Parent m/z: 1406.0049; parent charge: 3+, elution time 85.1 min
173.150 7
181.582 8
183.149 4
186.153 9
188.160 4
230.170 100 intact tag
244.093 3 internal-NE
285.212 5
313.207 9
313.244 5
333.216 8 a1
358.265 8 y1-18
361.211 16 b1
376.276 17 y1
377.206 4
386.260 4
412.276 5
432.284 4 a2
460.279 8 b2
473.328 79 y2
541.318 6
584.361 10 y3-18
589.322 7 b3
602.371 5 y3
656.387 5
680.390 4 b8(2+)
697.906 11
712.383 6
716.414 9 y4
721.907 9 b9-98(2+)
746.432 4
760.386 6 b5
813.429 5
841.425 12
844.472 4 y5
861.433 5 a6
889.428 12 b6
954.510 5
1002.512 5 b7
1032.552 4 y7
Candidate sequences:
* [TMT6plex]-MVEGNEIK[TMT6plex]T[Phospho]PIIQSEM[Oxidation]DNNDQENSTQNEPK[TMT6plex]: very likely, 85%
Molecular formula: C163[13C]12H287N43[15N]3O67PS2
Monoisotopic mass: 4214.9957 Da
Mass error: -0.7 ppm
Share of listed intensity explained: 74%
Backbone bonds with an ion: 13 of 29
From protein: Uncharacterized protein (PF3D7_1028600, Q8IJB8)
Position in protein: 115-144
Species: Plasmodium falciparum
Measured neutral mass: 4214.993 Da

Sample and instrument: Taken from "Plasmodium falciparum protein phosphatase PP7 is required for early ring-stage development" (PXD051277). This one is from Plasmodium falciparum 3D7. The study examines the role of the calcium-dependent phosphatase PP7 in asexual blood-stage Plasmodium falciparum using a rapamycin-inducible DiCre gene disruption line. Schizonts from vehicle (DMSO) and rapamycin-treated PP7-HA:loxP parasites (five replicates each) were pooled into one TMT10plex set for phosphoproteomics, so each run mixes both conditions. Conditions of this sample: strain: 3D7 DiCre PP7-HA:loxP; material: schizonts (saponin-lysed parasite pellet); medium: RPMI 1640 with Albumax II in human erythrocytes; extract: SMOAC phosphopeptide enrichment, basic reversed-phase fractionation; tmt channels: vehicle (DMSO) vs rapamycin-induced PP7 disruption, 5 each; fraction: fraction 4. Digestion of the proteins employed trypsin. Recorded with HCD fragmentation (instrument: Orbitrap Eclipse).